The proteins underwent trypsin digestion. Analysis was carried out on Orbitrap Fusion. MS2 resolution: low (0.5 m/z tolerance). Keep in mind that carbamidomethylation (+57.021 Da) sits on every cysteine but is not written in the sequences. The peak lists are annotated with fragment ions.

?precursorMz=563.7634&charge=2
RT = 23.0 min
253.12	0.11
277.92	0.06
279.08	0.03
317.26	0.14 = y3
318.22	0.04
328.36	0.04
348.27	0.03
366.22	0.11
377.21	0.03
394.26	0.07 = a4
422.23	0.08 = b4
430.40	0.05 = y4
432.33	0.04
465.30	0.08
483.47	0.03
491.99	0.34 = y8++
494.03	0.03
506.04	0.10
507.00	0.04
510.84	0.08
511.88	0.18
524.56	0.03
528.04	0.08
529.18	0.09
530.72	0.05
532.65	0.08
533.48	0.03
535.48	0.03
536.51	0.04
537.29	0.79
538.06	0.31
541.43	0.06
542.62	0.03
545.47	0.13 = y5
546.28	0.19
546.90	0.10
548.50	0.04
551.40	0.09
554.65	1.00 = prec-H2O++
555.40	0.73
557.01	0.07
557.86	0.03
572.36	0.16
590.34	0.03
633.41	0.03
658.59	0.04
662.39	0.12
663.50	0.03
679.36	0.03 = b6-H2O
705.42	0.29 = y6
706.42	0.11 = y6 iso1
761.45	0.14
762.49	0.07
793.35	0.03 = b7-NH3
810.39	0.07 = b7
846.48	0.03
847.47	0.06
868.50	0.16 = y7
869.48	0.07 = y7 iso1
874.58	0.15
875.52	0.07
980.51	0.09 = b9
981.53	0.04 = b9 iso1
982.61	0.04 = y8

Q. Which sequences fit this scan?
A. GSNYCDIGLK, probability 99%

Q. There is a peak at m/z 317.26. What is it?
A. The signal at m/z 317.26 is annotated y3: the last 3 residues (GLK), charge 1+.